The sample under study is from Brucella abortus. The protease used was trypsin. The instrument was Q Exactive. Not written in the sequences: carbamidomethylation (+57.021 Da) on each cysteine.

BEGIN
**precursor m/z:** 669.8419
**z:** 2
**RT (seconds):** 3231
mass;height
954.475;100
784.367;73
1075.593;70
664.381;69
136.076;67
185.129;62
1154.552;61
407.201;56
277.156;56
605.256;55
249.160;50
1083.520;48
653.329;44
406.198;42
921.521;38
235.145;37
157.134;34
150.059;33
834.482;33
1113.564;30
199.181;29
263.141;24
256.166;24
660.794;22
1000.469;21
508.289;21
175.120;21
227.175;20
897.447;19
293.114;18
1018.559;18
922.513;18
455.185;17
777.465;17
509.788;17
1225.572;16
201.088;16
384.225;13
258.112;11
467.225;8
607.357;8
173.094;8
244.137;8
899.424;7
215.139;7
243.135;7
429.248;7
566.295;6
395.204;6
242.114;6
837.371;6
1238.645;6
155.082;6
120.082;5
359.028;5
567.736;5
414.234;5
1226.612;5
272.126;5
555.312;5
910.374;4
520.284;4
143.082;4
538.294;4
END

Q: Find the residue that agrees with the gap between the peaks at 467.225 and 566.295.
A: Gap 99.070: valine (V), residue mass 99.068.

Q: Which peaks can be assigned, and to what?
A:
mz,ion
175.120,y1 +R
467.225,y3 +YE
566.295,y4 +V
653.329,y5 +S
784.367,y6 +M
897.447,y7 +L
954.475,y8 +G
1083.520,y9 +E
1154.552,y10 +A
1225.572,y11 +A
185.129,b2 +LA
256.166,b3 +A
555.312,b6 +EGL
157.134,a2
272.126,int. AAE
136.076,immonium Y

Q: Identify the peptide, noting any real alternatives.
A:
1. LAAEGLMSVYER 99%
Probable second peptide in the scan: VYGPSGIGVLYGR (2+, m/z 669.37): b2 263.141, y3 395.204, y4 508.289, y5 607.357, y6 664.381, y7 777.465, y8 834.482, y9 921.521, y11 1075.593